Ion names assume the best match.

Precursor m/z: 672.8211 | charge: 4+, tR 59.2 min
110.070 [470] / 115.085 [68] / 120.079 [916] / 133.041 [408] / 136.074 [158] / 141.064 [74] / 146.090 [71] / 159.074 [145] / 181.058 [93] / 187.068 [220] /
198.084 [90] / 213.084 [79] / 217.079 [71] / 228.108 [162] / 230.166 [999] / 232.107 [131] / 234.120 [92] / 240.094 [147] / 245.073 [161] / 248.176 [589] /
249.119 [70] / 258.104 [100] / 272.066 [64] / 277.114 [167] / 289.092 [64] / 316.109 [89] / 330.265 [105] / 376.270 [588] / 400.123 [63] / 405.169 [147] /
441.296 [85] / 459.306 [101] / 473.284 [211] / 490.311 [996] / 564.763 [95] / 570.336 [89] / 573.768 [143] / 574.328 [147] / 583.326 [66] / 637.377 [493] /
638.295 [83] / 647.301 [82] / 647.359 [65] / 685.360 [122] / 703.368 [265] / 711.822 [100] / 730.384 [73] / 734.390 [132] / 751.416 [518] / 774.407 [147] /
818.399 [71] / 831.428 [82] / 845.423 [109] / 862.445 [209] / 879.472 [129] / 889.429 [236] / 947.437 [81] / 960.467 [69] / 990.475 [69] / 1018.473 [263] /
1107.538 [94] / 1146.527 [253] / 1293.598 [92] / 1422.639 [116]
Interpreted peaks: 120.08 is imm F, 133.04 is imm C(cam), 159.07 is a2, 187.07 is b2, 217.08 is internal DE-CO, 230.17 is intact tag, 240.09 is internal EQ-H2O, 245.07 is internal DE, 249.12 is internal FE-CO, 258.10 is internal EQ, 277.11 is internal FE, 289.09 is internal QC[Carbamidomethyl], 316.11 is b3, 376.27 is y1, 405.17 is internal EQF, 441.30 is internal TK[TMT6plex]-H2O, 459.31 is internal TK[TMT6plex], 473.28 is y2-NH3, 490.31 is y2, 564.76 is b8-H2O²⁺, 573.77 is b8²⁺, 574.33 is internal TK[TMT6plex]D, 637.38 is y3, 638.30 is b9-H2O²⁺, 647.30 is b9²⁺, 703.37 is internal DETK[TMT6plex], 711.82 is b10²⁺, 730.38 is internal K[TMT6plex]DEQ, 734.39 is y4-NH3, 751.42 is y4, 774.41 is b5, 862.45 is y5-NH3, 879.47 is y5, 889.43 is b6, 990.48 is a7, 1018.47 is b7, 1146.53 is b8, 1293.60 is b9, 1422.64 is b10
Possible peptides:
* ADETK[TMT6plex]DEQFEQC[Carbamidomethyl]VQNFNK[TMT6plex], 99%
Mass error: -13.0 ppm
Matched intensity: 75%
Species: Mus musculus
Residues the ladder does not order: A1-D2, T4-K5, Q11-V13

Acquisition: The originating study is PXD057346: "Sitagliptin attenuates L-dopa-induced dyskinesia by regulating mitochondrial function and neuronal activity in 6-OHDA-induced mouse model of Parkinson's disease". Biological source: Mus musculus. The proteins had been digested by trypsin. Peptides were fragmented with HCD and the spectra were recorded on Orbitrap Exploris 240.